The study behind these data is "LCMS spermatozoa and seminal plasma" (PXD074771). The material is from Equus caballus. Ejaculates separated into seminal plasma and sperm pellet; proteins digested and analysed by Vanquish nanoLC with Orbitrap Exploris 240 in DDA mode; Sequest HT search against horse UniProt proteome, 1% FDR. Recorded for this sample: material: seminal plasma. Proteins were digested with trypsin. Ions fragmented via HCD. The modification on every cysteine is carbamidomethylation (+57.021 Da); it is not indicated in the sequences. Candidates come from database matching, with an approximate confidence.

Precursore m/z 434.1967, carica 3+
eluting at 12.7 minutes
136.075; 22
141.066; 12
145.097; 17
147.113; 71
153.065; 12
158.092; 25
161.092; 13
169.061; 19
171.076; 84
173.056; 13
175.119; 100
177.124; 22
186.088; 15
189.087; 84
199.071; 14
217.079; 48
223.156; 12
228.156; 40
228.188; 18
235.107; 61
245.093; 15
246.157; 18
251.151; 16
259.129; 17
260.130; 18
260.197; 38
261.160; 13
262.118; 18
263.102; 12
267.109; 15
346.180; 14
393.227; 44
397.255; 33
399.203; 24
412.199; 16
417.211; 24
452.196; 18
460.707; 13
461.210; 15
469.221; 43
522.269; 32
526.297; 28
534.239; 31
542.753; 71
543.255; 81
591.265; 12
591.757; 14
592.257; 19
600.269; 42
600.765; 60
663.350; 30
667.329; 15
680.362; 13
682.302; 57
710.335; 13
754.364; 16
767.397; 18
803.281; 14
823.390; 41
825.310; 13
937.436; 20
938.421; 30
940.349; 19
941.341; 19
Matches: {"TDFNCHEHLK": "99%"}
Monoisotopic mass: 1299.5666 Da; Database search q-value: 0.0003; Organism: Equus caballus
Ion assignments: 147.113: y1, 189.087: a2, 199.071: b2-H2O, 217.079: b2, 260.197: y2, 397.255: y3, 412.199: y6 2+, 460.707: y7-NH3 2+, 461.210: y7-NH3 2+ iso1, 469.221: y7 2+, 526.297: y4, 534.239: y8-NH3 2+, 542.753: y8 2+, 543.255: y8 2+ iso1, 591.265: y9-H2O 2+, 591.757: y9-NH3 2+, 592.257: y9-NH3 2+ iso1, 600.269: y9 2+, 600.765: y9 2+ iso1, 663.350: y5, 823.390: y6, 937.436: y7